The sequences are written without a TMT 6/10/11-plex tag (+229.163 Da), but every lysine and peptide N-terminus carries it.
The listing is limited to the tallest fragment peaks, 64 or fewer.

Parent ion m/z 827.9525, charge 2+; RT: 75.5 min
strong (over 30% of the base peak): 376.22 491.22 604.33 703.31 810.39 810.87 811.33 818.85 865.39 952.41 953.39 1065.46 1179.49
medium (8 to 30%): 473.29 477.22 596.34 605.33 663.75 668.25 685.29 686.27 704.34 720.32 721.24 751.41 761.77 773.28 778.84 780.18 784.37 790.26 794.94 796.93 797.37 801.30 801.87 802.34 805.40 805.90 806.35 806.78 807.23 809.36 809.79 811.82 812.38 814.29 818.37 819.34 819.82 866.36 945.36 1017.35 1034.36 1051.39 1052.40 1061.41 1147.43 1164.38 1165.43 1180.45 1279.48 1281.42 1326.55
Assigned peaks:
- 376.22: y(1)
- 604.33: y(3)
- 605.33: y(3) iso1
- 663.75: y(10)^2
- 790.26: y(5)
- 818.85: p-H2O^2
- 865.39: b(6)
- 866.36: b(6) iso1
- 1034.36: b(8)-NH3
- 1051.39: b(8)
- 1052.40: b(8) iso1
- 1279.48: b(10)
- 1326.55: y(10)
Candidates: {"VYNATSDADLK": "toss-up, 50%", "VYNATSDALDK": "long shot, 30%"}
Precursor neutral mass: 1653.890 Da

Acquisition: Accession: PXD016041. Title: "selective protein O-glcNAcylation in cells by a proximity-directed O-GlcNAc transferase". This one is from Homo sapiens. TMT-labelled desalted peptides; nanoAcquity C18 trap and BEH C18 column, 120 min acetonitrile gradient; Orbitrap Fusion, HCD top-20 with oxonium-ion-triggered EThcD. Digested with trypsin. The fragmentation method was CID, and the measurements were made on LTQ Orbitrap. MS2 resolution: low (0.5 m/z tolerance).